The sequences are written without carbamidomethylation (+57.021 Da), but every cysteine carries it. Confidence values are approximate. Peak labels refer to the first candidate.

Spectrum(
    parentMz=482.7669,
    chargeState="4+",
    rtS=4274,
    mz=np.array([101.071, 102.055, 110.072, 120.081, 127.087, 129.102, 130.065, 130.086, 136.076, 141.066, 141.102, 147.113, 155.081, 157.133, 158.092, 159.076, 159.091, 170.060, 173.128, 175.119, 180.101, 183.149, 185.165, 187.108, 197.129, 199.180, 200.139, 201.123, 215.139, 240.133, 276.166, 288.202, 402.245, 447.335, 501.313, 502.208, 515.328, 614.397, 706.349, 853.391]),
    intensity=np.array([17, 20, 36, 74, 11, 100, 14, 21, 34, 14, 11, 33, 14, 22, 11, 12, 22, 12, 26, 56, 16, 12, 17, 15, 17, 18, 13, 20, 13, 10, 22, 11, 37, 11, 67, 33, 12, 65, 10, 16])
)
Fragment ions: 101.071 [immonium Q]; 102.055 [immonium E]; 158.092 [y1-NH3]; 175.119 [y1]; 240.133 [b2-H2O]; 288.202 [y2]; 402.245 [y3]; 501.313 [y4]; 502.208 [b4]; 614.397 [y5]
Possible identities:
- KEEDPKTASQSLLVNLR | 0.90
Molecular formula: C82H142N24O29
Calculated mass: 1927.0375 Da
Precursor mass error: +0.5 ppm
Share of listed intensity explained: 33%
Cleavages seen: 6 of 16
Source protein: DNA-binding protein SATB1 (SATB1, Q01826)
Residues: 411-427
Protein's organism: Homo sapiens
Observed mass: 1927.038 Da

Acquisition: Sample origin: Homo sapiens. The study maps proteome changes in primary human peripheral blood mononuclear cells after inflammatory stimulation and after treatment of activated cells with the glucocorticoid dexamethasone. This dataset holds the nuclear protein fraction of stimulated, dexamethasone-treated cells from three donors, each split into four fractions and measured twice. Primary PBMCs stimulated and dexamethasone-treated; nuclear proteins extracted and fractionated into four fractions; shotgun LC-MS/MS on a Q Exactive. Sample details: material: peripheral blood mononuclear cells; treatment: inflammatory stimulation plus dexamethasone; extract: nuclear proteins; method: Q Exactive LC-MS/MS. Digestion enzyme: trypsin. Frag. method: HCD.